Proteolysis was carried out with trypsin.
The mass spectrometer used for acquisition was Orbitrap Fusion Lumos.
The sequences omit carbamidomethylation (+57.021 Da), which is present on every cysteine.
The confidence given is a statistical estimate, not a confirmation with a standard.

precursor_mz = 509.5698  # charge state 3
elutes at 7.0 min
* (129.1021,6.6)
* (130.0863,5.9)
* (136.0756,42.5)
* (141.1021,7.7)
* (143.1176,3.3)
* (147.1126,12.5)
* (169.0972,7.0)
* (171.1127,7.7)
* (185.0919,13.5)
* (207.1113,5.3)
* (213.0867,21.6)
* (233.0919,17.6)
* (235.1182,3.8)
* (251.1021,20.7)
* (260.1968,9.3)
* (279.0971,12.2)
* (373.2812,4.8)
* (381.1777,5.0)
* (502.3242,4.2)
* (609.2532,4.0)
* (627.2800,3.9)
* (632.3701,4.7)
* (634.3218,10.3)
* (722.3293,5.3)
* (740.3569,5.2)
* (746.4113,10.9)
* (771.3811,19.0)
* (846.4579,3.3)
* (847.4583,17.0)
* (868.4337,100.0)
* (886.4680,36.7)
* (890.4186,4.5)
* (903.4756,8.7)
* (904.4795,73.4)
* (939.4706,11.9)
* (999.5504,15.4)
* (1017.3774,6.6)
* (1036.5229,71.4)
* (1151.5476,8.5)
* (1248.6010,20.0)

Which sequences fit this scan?
YDPDPAPHMENLK
Confidence: near certain

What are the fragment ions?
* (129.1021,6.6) y1-H2O
* (130.0863,5.9) y1-NH3
* (136.0756,42.5) imm(Y)
* (141.1021,7.7) internal PA-CO
* (143.1176,3.3) none
* (147.1126,12.5) y1
* (169.0972,7.0) internal PA
* (171.1127,7.7) none
* (185.0919,13.5) internal DP-CO
* (207.1113,5.3) none
* (213.0867,21.6) internal DP
* (233.0919,17.6) none
* (235.1182,3.8) internal PH
* (251.1021,20.7) a2
* (260.1968,9.3) y2
* (279.0971,12.2) b2
* (373.2812,4.8) none
* (381.1777,5.0) internal PDPA
* (502.3242,4.2) none
* (609.2532,4.0) none
* (627.2800,3.9) none
* (632.3701,4.7) none
* (634.3218,10.3) y5
* (722.3293,5.3) internal PHMENL
* (740.3569,5.2) none
* (746.4113,10.9) none
* (771.3811,19.0) y6
* (846.4579,3.3) none
* (847.4583,17.0) none
* (868.4337,100.0) y7
* (886.4680,36.7) none
* (890.4186,4.5) none
* (903.4756,8.7) none
* (904.4795,73.4) none
* (939.4706,11.9) y8
* (999.5504,15.4) none
* (1017.3774,6.6) none
* (1036.5229,71.4) y9
* (1151.5476,8.5) y10
* (1248.6010,20.0) y11

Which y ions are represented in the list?
y1, y2, y5, y6, y7, y8, y9, y10 and y11.